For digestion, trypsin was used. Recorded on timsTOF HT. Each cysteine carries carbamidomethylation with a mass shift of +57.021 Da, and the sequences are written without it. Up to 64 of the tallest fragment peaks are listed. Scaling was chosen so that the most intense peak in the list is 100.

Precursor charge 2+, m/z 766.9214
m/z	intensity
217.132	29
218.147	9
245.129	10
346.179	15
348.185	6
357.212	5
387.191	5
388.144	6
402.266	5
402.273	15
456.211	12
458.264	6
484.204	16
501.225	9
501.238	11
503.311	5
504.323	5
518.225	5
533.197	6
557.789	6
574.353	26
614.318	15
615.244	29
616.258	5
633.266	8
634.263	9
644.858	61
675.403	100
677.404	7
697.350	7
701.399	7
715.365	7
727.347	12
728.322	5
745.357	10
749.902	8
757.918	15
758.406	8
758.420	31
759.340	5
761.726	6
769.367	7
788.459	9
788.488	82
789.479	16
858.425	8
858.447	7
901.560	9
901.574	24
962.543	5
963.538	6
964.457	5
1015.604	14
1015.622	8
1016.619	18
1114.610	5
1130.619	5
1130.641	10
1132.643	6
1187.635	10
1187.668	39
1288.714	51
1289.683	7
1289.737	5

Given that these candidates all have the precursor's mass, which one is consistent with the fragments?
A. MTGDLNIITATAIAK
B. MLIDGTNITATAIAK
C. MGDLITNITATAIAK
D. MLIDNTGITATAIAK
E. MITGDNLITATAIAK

MITGDNLITATAIAK, option E.

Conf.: high, 99%
Annotation:
y2 218.15
b2 245.13
b3 346.18
int ATAI 357.21
int TGDN 388.14
y4 402.27
y5 503.31
b5 518.23
y6 574.35
b6-NH3 615.24
y13^2+ 644.86
y7 675.40
y14^2+ 701.40
b7-H2O 727.35
b7-NH3 728.32
b7 745.36
p-H2O^2+ 757.92
p-NH3^2+ 758.41
y8 788.49
b8 858.45
y9 901.57
y10 1015.62
y11 1130.64
y12 1187.67
y13 1288.71